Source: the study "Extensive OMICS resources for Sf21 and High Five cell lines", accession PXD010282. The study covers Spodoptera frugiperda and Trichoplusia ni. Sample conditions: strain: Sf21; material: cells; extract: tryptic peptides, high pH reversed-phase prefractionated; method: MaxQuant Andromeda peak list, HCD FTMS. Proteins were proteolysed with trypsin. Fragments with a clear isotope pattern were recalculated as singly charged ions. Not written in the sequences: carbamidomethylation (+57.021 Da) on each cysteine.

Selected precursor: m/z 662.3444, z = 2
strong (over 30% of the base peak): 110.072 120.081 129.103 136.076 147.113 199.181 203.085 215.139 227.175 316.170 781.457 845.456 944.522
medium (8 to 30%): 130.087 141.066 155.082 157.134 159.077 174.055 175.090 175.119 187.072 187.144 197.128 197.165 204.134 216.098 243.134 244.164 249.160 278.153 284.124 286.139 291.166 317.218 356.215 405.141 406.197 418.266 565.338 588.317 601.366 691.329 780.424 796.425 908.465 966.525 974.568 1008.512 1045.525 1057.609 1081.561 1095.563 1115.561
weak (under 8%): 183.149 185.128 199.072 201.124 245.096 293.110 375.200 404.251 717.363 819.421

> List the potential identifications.
#1 MAIYPM(ox)LLAER, probability 0.99

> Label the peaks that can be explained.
[(136.076, "Imm-Y"), (175.090, "a2+"), (175.119, "y1+"), (203.085, "b2+"), (316.170, "b3+"), (375.200, "y3+"), (588.317, "y10-NH3++"), (601.366, "y5+"), (781.457, "y7-CH4SO+"), (845.456, "y7+"), (944.522, "y8-CH4SO+"), (1008.512, "y8+"), (1057.609, "y9-CH4SO+")]

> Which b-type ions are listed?
b2 and b3.

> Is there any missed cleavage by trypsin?
There are none.